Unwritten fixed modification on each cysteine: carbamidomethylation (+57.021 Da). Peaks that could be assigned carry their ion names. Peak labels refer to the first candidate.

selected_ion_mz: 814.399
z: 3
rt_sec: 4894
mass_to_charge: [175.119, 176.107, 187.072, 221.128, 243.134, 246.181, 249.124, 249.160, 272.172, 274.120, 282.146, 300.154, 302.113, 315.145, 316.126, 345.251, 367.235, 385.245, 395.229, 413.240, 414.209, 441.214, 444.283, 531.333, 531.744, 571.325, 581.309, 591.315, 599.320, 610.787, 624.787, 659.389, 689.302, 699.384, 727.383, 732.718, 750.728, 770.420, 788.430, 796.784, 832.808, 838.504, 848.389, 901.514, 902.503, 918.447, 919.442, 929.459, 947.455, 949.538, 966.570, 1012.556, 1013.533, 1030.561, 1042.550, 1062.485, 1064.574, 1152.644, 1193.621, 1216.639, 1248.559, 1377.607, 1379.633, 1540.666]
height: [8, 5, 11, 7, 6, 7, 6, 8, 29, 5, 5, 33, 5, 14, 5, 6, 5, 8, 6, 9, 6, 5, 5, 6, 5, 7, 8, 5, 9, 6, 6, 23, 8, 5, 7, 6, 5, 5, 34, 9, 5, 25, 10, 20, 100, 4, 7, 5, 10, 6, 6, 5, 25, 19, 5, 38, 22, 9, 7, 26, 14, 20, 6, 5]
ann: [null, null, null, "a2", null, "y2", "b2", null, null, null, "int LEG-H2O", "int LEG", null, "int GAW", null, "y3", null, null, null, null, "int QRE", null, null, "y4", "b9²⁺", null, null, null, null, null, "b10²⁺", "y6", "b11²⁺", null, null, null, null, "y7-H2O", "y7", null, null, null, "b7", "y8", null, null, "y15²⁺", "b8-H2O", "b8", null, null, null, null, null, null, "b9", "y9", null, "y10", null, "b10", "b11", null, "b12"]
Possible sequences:
- FTAQREN[+0.9840]VDWEYLEGAWVVK (65%)
- FTAQ[+0.9840]RENVDWEYLEGAWVVK (30%)
The peaks do not settle the modification site.
Protein: Adhesin domain-containing protein (Esi_0024_0144, D8LJ91)
Species: Ectocarpus siliculosus

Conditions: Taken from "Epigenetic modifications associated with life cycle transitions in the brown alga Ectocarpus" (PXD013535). Species: Ectocarpus siliculosus. Sample conditions: strain: Ec32; material: histones from isolated nuclei; extract: acid-extracted histones, SDS-PAGE gel band, protease digest. Digestion of the proteins employed trypsin. Instrument = Q Exactive HF-X; fragmentation = HCD.